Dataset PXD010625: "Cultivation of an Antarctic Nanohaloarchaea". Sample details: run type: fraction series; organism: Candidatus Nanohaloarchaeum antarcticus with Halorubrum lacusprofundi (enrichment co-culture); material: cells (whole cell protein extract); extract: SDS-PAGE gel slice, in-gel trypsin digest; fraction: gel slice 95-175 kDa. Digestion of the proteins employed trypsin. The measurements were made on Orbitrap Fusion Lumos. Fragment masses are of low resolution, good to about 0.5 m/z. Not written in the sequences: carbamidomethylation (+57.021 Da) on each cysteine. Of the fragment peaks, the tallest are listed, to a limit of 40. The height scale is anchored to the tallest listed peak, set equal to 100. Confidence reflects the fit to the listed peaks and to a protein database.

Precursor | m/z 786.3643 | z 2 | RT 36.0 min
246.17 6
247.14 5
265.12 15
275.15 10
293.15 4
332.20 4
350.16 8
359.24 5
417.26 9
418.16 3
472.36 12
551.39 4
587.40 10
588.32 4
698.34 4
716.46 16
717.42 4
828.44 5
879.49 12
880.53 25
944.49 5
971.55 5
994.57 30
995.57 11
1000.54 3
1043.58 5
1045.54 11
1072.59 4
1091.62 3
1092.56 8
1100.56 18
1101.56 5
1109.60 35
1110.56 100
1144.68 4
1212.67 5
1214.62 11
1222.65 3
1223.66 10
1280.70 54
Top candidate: EYGIDDYEDLIAR
How sure: almost certain, 99%
PTMs: none | Formula: C69H102N16O26 | Precursor mass error: -0.7 ppm | Intensity explained: 47% | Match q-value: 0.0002 | Neutral mass: 1570.714 Da | Residues the ladder does not order: E1-Y2, A12-R13
Peaks accounted for: 246.17 y2 | 359.24 y3 | 472.36 y4 | 587.40 y5 | 716.46 y6 | 879.49 y7 | 994.57 y8 | 1109.60 y9 | 1222.65 y10 | 293.15 b2 | 350.16 b3 | 1100.56 b9 | 698.34 y6-H2O | 1091.62 y9-H2O | 1092.56 y9-NH3 | 275.15 b2-H2O | 332.20 b3-H2O | 265.12 a2 | 828.44 a7 | 588.32 y5 M+1 | 717.42 y6 M+1 | 995.57 y8 M+1 | 1101.56 b9 M+1